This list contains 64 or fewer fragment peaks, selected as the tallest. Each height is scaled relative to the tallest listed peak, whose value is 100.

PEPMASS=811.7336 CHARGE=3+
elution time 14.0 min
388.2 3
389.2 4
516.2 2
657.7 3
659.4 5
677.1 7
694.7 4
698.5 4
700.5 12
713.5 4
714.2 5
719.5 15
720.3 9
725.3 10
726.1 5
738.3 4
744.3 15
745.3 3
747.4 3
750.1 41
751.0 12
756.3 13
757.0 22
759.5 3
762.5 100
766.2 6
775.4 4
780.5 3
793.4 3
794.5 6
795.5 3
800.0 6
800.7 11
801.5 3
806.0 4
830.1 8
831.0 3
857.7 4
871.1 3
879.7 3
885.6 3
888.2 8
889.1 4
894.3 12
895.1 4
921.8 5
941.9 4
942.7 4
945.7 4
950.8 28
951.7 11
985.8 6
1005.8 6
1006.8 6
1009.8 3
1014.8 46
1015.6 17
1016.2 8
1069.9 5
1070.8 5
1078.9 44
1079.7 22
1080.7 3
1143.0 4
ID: ADTQKDKEQKRMAQQLQQQM
Conf.: near certain
PTMs: none
Error: -4.5 ppm
Share of listed intensity explained: 53%
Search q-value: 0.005
Species: Homo sapiens
Precursor neutral mass: 2432.179 Da
Peptide ends: one end was not made by the enzyme
Matched peaks: 389.2 is y3-NH3, 659.4 is b6, 719.5 is b18 3+, 750.1 is y18 3+, 757.0 is b13-H2O 2+, 762.5 is b19 3+, 775.4 is y6, 830.1 is b14 2+, 888.2 is y14 2+, 894.3 is b15 2+, 950.8 is b16 2+, 1014.8 is b17 2+, 1078.9 is b18 2+

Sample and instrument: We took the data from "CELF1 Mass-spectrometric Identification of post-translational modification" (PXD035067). The sample was taken from Homo sapiens. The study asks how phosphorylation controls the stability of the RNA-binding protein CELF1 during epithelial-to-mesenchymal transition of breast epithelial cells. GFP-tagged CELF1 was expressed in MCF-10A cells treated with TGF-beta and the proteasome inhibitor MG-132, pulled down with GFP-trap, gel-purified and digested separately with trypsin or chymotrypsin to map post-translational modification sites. Experimental condition: strain: MCF-10A; material: cells, GFP-CELF1 immunoprecipitate gel band; genotype: overexpression of GFP-tagged wild-type CELF1; extract: chymotrypsin digest. Peptides were produced with chymotrypsin as the protease. The instrument was Orbitrap Fusion Lumos, and the fragmentation method was CID. Expect fragment mass errors of up to 0.5 m/z.